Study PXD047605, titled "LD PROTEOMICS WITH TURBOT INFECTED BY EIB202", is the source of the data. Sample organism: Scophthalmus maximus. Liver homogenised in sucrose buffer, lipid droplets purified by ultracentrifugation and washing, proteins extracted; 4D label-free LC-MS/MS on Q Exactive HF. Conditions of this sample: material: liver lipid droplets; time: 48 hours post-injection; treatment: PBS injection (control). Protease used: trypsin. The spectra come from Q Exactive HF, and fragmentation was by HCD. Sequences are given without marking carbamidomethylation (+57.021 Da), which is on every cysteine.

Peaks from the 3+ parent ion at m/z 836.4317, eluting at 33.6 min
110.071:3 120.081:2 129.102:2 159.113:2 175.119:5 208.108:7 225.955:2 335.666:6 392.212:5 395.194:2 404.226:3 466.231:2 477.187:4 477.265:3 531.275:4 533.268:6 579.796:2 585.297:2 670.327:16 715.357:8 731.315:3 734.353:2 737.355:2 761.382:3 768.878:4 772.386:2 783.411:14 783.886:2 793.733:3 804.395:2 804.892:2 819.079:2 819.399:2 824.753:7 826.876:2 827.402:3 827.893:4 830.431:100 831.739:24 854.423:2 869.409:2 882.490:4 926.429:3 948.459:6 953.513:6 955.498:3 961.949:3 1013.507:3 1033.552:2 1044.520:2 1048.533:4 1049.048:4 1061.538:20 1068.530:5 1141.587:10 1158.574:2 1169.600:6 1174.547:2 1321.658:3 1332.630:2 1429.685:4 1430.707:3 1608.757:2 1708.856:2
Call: QPSVADRPNLPYTDAVIHETQR
Certainty: 90%
Competing matches: none
Modifications: none
Theoretical neutral mass: 2506.2564 Da
Bonds covered: 14 of 21
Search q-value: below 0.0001
Precursor neutral mass: 2506.273 Da
Order taken from the database: Q1-P2, S3-V4, A5-D6, R7-L10, T20-Q21
Identified fragments: {"prec-H2O+++": 830.431, "b10-NH3": 1061.538, "y5": 670.327, "y6": 783.411, "y20++": 1141.587, "y12++": 715.357, "b2-H2O": 208.108, "y4": 533.268, "y5++": 335.666, "b9-NH3": 948.459, "y10": 1169.600, "y8": 953.513, "y9": 1068.530, "y1": 175.119, "y6++": 392.212, "y12": 1429.685, "y7": 882.490, "y18++": 1048.533, "b14-H2O++": 768.878, "b10-NH3++": 531.275, "immonium H": 110.071, "y8++": 477.265, "y3": 404.226, "y16++": 955.498, "b12-NH3": 1321.658, "y10++": 585.297, "b11-NH3": 1158.574, "b15-NH3++": 804.892, "b7-NH3": 737.355, "b16-NH3++": 854.423, "y11": 1332.630, "b11-NH3++": 579.796, "b15-NH3": 1608.757, "b4-NH3": 395.194, "b5-NH3": 466.231, "b15-H2O++": 804.395}